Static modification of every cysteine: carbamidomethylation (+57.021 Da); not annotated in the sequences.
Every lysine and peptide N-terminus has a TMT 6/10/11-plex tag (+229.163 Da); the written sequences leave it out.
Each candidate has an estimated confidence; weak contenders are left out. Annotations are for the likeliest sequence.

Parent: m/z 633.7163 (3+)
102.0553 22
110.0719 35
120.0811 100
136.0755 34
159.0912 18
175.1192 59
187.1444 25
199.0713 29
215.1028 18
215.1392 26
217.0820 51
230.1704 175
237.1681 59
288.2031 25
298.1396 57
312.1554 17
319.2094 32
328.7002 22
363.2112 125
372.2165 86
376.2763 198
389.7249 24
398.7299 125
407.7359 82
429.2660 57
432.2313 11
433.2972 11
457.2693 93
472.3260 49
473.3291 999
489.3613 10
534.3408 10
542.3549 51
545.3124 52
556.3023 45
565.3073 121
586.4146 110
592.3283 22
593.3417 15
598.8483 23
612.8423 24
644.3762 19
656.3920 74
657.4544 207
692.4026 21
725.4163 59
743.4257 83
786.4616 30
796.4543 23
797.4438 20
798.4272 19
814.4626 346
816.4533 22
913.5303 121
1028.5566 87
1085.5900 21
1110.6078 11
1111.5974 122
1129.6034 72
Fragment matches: 376.2763 -> y1 | 473.3291 -> y2 | 237.1681 -> y2²⁺ | 586.4146 -> y3 | 657.4544 -> y4 | 429.2660 -> b2 | 542.3549 -> b3 | 656.3920 -> b4 | 743.4257 -> b5 | 814.4626 -> b6 | 913.5303 -> b7 | 1028.5566 -> b8 | 1129.6034 -> b9 | 534.3408 -> y8-H2O²⁺ | 725.4163 -> b5-H2O | 796.4543 -> b6-H2O | 797.4438 -> b6-NH3 | 1111.5974 -> b9-H2O | 187.1444 -> internal TI-CO | 199.0713 -> internal DT-H2O | 215.1028 -> internal VD | 215.1392 -> internal TI | 217.0820 -> internal DT | 230.1704 -> tag ion
Best hit: AQLNSAVDTIALPK (very high)
Mods: only the fixed ones
Calculated mass: 1898.1243 Da
Error: +1.5 ppm
Matched intensity: 67%
Cleavages seen: 12 of 13
From protein: Mast cell protease 8 (Mcpt8, P43430)
Location: 117-130
Neutral mass: 1898.127 Da
Residues the ladder does not order: A1-Q2

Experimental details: Species: Mus musculus. Recorded for this sample: material: bone marrow myeloid progenitor cells (Lineage- Sca1- Kit+); genotypes mixed: control (Elp3 floxed) and Elp3-deficient (Elp3 floxed vav-iCre), 3 each. Peptides were produced with trypsin as the protease. Acquisition was done on Q Exactive.